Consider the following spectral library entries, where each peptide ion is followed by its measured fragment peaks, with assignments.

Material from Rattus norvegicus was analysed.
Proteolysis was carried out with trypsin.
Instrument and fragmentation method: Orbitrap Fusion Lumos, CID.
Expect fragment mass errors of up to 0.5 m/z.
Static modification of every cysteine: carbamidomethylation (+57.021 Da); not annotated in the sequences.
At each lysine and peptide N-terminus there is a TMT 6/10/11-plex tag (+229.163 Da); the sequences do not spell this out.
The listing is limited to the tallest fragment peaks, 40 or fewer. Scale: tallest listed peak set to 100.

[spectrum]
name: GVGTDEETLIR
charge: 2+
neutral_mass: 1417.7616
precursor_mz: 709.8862
m/z (Th)	rel. int.	assignment
230.20	10
331.16	11
345.14	4
358.10	5	a2
359.17	31
386.25	6	b2
416.24	58
501.21	53
502.27	20	y4
503.29	9
509.88	4
529.26	100
543.59	6
545.22	4
547.33	25
631.32	11	y5
632.28	8
659.34	40	b5
660.34	23	b5+i
688.18	19
692.35	23
701.36	27
760.37	30	y6
761.48	24
788.47	10	b6
789.38	6	b6+i
917.42	12	b7
918.41	12
1001.45	5	b8-NH3
1018.47	6	b8
1019.50	7
1033.60	6	y9
1034.54	11
1132.61	13	y10
1190.68	6
1244.59	8	b10
1245.64	13
1260.60	8
1261.64	32
1262.70	15
Estimated probability: 99%

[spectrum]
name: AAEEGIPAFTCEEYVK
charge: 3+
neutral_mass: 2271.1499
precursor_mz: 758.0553
m/z (Th)	rel. int.	assignment
376.26	55	y1
377.21	6	y1+i
475.33	37	y2
476.34	4	y2+i
558.32	5	b9^2
579.26	4	y7^2
608.96	7	b10^2
611.09	5
638.36	18	y3
644.17	5
653.11	5
659.25	5
667.68	7
679.92	4
728.00	15	y10-H2O^2
735.64	5
737.04	37	y10^2
738.10	7
740.43	6
746.46	6
749.10	8
767.52	5	y4
800.40	79	b6
801.33	25	b6+i
818.03	12	b13^2
835.29	16
836.35	7
896.57	6	y5
899.42	30	b14^2
900.04	40
949.18	100	b15^2
949.97	10
968.53	9	b8
998.35	18
999.37	7
1057.54	4
1097.43	13
1098.48	7
1115.56	11	b9
1116.68	5	b9+i
Estimated probability: 99%